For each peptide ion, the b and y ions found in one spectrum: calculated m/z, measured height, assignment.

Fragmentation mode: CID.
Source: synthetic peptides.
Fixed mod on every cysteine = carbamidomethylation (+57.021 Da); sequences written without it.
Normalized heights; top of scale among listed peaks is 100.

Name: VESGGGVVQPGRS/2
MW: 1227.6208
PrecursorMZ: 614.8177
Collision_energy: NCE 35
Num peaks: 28
229.118 6 b2
262.151 1 y2
316.150 2 b3
319.172 1 y3
322.180 1 y6 2+
373.172 1 b4
400.225 1 y8 2+
416.225 100 y4
428.735 1 y9 2+
430.193 1 b5
457.246 4 y10 2+
487.215 3 b6
500.762 15 y11 2+
544.284 39 y5
562.296 23 b12 2+
565.283 1 y12 2+
586.283 17 b7
643.352 46 y6
685.352 19 b8
742.421 5 y7
799.442 6 y8
813.410 51 b9
856.464 5 y9
910.463 1 b10
913.485 7 y10
967.484 1 b11
1000.517 22 y11
1129.560 1 y12

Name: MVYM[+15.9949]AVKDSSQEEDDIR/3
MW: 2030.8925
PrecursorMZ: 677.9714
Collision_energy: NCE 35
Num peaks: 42
231.116 8 b2
288.203 40 y2
324.153 2 y5 2+
394.180 7 b3
403.230 9 y3
420.211 2 b7 2+
452.704 16 y7 2+
477.725 7 b8 2+
496.220 10 y8 2+
518.257 28 y4
521.241 19 b9 2+
539.736 5 y9 2+
541.215 12 b4
564.757 42 b10 2+
597.249 5 y10 2+
612.252 13 b5
628.786 60 b11 2+
647.299 64 y5
661.297 29 y11 2+
693.307 35 b12 2+
711.320 57 b6
746.350 18 y13 2+
757.829 37 b13 2+
776.342 74 y6
815.342 10 b14 2+
819.867 20 y14 2+
839.415 4 b7
872.856 40 b15 2+
901.399 100 y15 2+
904.401 24 y7
929.398 23 b16 2+
950.933 7 y16 2+
954.442 7 b8
991.433 9 y8
1041.474 16 b9
1078.465 2 y9
1128.506 22 b10
1193.492 3 y10
1256.565 8 b11
1321.587 1 y11
1385.608 1 b12
1514.650 1 b13

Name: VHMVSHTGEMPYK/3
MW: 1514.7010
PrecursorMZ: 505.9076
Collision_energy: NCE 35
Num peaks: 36
147.113 1 y1
155.592 1 y2 2+
184.591 1 b3 2+
204.118 1 y3 2+
234.125 1 b4 2+
237.135 35 b2
310.176 1 y2
334.160 1 y5 2+
346.171 6 b6 2+
362.670 1 y6 2+
368.175 8 b3
396.695 8 b7 2+
407.229 4 y3
413.194 6 y7 2+
425.205 1 b8 2+
467.243 62 b4
481.724 4 y8 2+
489.727 5 b9 2+
525.240 5 y9 2+
538.269 6 y4
554.276 2 b5
555.247 4 b10 2+
574.774 10 y10 2+
640.294 100 y11 2+
667.312 2 y5
685.305 6 b12 2+
691.334 3 b6
708.824 5 y12 2+
724.333 11 y6
792.382 1 b7
825.381 11 y7
962.440 1 y8
978.446 1 b9
1049.472 2 y9
1109.487 1 b10
1148.541 1 y10

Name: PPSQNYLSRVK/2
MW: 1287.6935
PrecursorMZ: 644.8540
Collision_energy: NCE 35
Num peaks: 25
195.113 1 b2
246.181 2 y2
282.145 3 b3
383.235 2 y6 2+
402.282 3 y3
410.203 4 b4
440.256 1 y7 2+
489.314 10 y4
504.285 4 y8 2+
522.267 24 b9 2+
524.246 5 b5
547.801 21 y9 2+
571.801 14 b10 2+
596.328 100 y10 2+
602.398 15 y5
687.310 3 b6
765.462 10 y6
800.394 4 b7
879.505 15 y7
887.426 7 b8
1007.563 6 y8
1043.527 2 b9
1094.595 13 y9
1142.595 3 b10
1191.648 11 y10

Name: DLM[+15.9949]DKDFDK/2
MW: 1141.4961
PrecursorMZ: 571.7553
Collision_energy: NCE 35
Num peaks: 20
229.118 9 b2
262.140 11 y2
310.141 1 b5 2+
376.154 11 b3
384.182 1 y6 2+
409.208 83 y3
441.189 1 b7 2+
457.700 69 y7 2+
491.181 16 b4
498.703 7 b8 2+
514.242 100 y8 2+
524.235 22 y4
619.276 9 b5
652.330 39 y5
734.303 72 b6
767.357 42 y6
881.371 16 b7
914.392 28 y7
996.398 45 b8
1027.476 1 y8

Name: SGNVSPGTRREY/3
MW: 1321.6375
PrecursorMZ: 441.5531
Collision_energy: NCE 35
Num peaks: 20
145.061 6 b2
182.081 1 y1
234.116 1 y3 2+
259.104 8 b3
311.124 1 y2
312.167 1 y4 2+
358.172 15 b4
362.690 1 y5 2+
391.201 1 y6 2+
439.728 3 y7 2+
467.225 1 y3
483.244 100 y8 2+
532.778 58 y9 2+
542.257 1 b6
589.799 41 y10 2+
599.278 1 b7
618.310 14 y11 2+
623.326 1 y4
700.326 1 b8
781.395 1 y6

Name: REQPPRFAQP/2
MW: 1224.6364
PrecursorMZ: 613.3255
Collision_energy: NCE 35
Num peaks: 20
244.129 2 y2
286.151 27 b2
309.672 4 y5 2+
315.166 13 y3
358.198 5 y6 2+
382.712 15 b6 2+
414.210 49 b3
456.246 28 b7 2+
462.235 10 y4
470.754 5 y8 2+
491.764 33 b8 2+
511.262 3 b4
555.794 100 b9 2+
618.336 2 y5
715.389 4 y6
764.416 5 b6
812.441 55 y7
940.500 25 y8
982.522 1 b8
1069.542 22 y9

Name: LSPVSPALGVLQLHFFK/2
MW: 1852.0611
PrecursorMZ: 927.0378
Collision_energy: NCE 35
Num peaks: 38
294.181 1 y2
298.176 1 b3
397.245 1 b4
441.250 5 y3
484.277 3 b5
516.305 1 y8 2+
544.816 1 y9 2+
578.309 7 y4
581.329 1 b6
636.877 1 y11 2+
652.366 2 b7
685.403 7 y12 2+
691.393 5 y5
706.917 1 b14 2+
728.919 10 y13 2+
765.451 4 b8
778.453 1 y14 2+
819.451 7 y6
822.472 1 b9
826.980 100 y15 2+
853.985 1 b16 2+
870.496 8 y16 2+
932.535 7 y7
1031.604 4 y8
1034.625 2 b11
1088.625 27 y9
1162.683 2 b12
1201.709 7 y10
1272.746 3 y11
1275.767 2 b13
1369.799 36 y12
1412.826 3 b14
1456.831 11 y13
1555.900 1 y14
1559.894 2 b15
1652.952 1 y15
1706.963 1 b16
1739.984 1 y16

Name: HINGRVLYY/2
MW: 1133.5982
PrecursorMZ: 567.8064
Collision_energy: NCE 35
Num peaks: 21
182.081 11 y1
251.150 29 b2
289.662 2 b5 2+
339.196 4 b6 2+
345.145 9 y2
357.203 1 y5 2+
365.193 2 b3
395.738 21 b7 2+
422.215 2 b4
458.229 1 y3
477.269 100 b8 2+
499.277 1 y8 2+
557.297 2 y4
578.316 3 b5
677.384 5 b6
713.398 1 y5
770.420 10 y6
790.468 14 b7
884.462 93 y7
953.532 16 b8
997.547 20 y8

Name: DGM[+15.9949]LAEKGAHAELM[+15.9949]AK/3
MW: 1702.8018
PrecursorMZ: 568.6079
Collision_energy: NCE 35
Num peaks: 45
173.056 1 b2
183.096 1 y3 2+
218.150 2 y2
304.160 1 y5 2+
320.091 22 b3
339.678 1 y6 2+
365.185 2 y3
381.179 1 b7 2+
408.208 19 y7 2+
409.689 1 b8 2+
433.175 4 b4
443.726 2 y8 2+
445.208 1 b9 2+
472.237 14 y9 2+
478.269 10 y4
504.212 16 b5
513.737 19 b10 2+
536.284 56 y10 2+
549.256 12 b11 2+
600.806 29 y11 2+
607.312 16 y5
613.777 5 b12 2+
633.255 7 b6
636.324 100 y12 2+
670.319 5 b13 2+
678.349 41 y6
692.866 100 y13 2+
743.837 6 b14 2+
761.350 2 b7
766.384 6 y14 2+
779.355 12 b15 2+
794.895 3 y15 2+
815.408 7 y7
818.371 2 b8
886.445 1 y8
889.408 11 b9
943.467 6 y9
1026.467 1 b10
1071.562 1 y10
1097.504 1 b11
1200.604 1 y11
1226.547 1 b12
1271.641 1 y12
1339.631 1 b13
1486.667 1 b14

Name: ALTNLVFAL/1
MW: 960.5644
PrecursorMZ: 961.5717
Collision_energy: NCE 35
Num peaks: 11
350.207 1 y3
400.219 1 b4
449.276 1 y4
513.303 8 b5
562.360 1 y5
612.372 32 b6
676.403 2 y6
759.440 33 b7
777.451 4 y7
830.477 100 b8
890.535 1 y8

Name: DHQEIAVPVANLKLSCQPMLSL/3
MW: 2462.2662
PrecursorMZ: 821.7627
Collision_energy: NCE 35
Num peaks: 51
253.093 1 b2
312.143 1 b5 2+
332.218 2 y3
347.661 1 b6 2+
381.152 1 b3
397.196 1 b7 2+
445.722 1 b8 2+
463.258 1 y4
495.256 1 b9 2+
510.194 1 b4
530.775 1 b10 2+
560.311 24 y5
587.796 1 b11 2+
623.278 3 b5
644.338 8 b12 2+
645.351 3 y11 2+
688.370 7 y6
694.315 3 b6
702.373 3 y12 2+
708.386 6 b13 2+
737.891 2 y13 2+
764.928 14 b14 2+
787.426 1 y14 2+
793.384 20 b7
808.444 10 b15 2+
835.952 5 y15 2+
848.400 4 y7
885.486 1 y16 2+
888.459 19 b16 2+
890.437 1 b8
921.005 1 y17 2+
935.432 4 y8
952.488 100 b17 2+
977.547 1 y18 2+
989.505 2 b9
1001.015 1 b18 2+
1048.517 4 y9
1060.542 2 b10
1066.535 39 b19 2+
1123.077 55 b20 2+
1166.593 2 b21 2+
1174.585 1 b11
1174.627 1 y21 2+
1176.612 3 y10
1287.669 2 b12
1289.696 1 y11
1403.739 1 y12
1415.764 1 b13
1474.776 1 y13
1528.848 1 b14
1670.897 1 y15